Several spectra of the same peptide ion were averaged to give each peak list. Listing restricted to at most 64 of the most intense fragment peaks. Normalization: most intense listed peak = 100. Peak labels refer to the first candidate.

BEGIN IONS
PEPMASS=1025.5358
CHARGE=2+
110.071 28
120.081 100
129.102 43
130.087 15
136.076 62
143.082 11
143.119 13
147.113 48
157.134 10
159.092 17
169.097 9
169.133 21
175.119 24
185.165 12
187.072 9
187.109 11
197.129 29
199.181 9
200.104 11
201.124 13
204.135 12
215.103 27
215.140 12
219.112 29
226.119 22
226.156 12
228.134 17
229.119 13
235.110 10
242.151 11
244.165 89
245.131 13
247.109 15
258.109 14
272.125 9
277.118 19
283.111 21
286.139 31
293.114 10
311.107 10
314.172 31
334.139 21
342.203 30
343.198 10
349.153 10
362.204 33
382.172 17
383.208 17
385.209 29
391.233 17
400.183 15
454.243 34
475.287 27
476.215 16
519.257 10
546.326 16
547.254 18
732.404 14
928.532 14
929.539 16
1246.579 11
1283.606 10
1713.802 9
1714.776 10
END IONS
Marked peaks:
mz,ion
147.113,y1
204.135,y2
362.204,y4
475.287,y5
546.326,y6
732.404,y7
928.532,y9
143.082,b2
476.215,b5
547.254,b6
129.102,y1-H2O
130.087,y1-NH3
187.109,y2-NH3
519.257,a6
228.134,internal GAV
242.151,internal AIG
258.109,internal EGA
334.139,internal FEG
343.198,internal AIGT
383.208,internal PVW
454.243,internal PVWA
120.081,imm(F)
136.076,imm(Y)
159.092,imm(W)
Best hit: AAFEGAVIAYEPVWAIGTGK (prob. 0.99)
PTMs: none | Elemental formula: C97H144N22O27 | Intensity explained: 45% | Backbone bonds with an ion: 10 of 19 | Protein: Triosephosphate isomerase (tpiA, P0A858) | Stretches of unproven order: F3-G5, V7-E11, P12-V13, G17-T18

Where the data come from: The sample originates from Escherichia coli. Fragmentation mode: HCD.